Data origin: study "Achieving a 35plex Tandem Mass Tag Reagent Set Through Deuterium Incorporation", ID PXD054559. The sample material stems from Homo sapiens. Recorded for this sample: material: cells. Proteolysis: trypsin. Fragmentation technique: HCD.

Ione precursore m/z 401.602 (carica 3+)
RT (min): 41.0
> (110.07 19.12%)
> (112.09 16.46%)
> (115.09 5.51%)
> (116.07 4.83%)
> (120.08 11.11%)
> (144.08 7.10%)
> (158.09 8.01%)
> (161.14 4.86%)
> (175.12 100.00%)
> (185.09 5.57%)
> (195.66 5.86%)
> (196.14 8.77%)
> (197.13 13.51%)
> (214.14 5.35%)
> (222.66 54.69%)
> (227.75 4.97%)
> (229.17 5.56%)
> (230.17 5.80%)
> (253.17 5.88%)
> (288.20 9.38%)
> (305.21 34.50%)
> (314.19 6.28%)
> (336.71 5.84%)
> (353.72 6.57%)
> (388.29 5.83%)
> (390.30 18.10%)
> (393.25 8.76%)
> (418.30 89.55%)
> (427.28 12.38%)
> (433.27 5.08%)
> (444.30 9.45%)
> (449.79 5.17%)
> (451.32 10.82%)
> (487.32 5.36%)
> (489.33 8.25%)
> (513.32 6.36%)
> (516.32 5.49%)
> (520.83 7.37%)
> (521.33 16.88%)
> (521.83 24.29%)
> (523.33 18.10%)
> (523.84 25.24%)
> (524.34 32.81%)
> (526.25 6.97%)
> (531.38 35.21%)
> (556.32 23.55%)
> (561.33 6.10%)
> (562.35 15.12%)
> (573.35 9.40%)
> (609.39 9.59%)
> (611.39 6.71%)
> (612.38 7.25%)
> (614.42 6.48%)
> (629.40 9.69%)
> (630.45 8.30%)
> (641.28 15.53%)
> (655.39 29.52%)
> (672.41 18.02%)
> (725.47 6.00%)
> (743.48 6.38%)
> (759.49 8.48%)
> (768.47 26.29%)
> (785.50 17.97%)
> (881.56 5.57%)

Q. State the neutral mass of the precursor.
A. 1201.784 Da, from (m/z − 1.00728) × 3.

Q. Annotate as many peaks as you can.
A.
y1: 175.12
y3: 444.30
y3(2+): 222.66
y4: 573.35
y5: 672.41
y5(2+): 336.71
y6: 785.50
y6(2+): 393.25
b1: 418.30
b2: 531.38
b3: 630.45
b4: 759.49
y1-17: 158.09
y2-17: 314.19
y3-17: 427.28
y3-17(2+): 214.14
y4-17: 556.32
y5-17: 655.39
y6-17: 768.47
a1: 390.30
imm. R-17: 112.09
whole tag: 305.21

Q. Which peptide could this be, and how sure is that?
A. [TMTpro]-LIVELRR
Confidence: near certain, 98%

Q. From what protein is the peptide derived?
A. Sigma non-opioid intracellular receptor 1 (SIGMAR1, Q99720), residues 61 to 67.

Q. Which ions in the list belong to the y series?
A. y1, y3, y4, y5 and y6.

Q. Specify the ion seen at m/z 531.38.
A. At m/z 531.38: b2, corresponding to the first 2 residues (LI), charge 1+.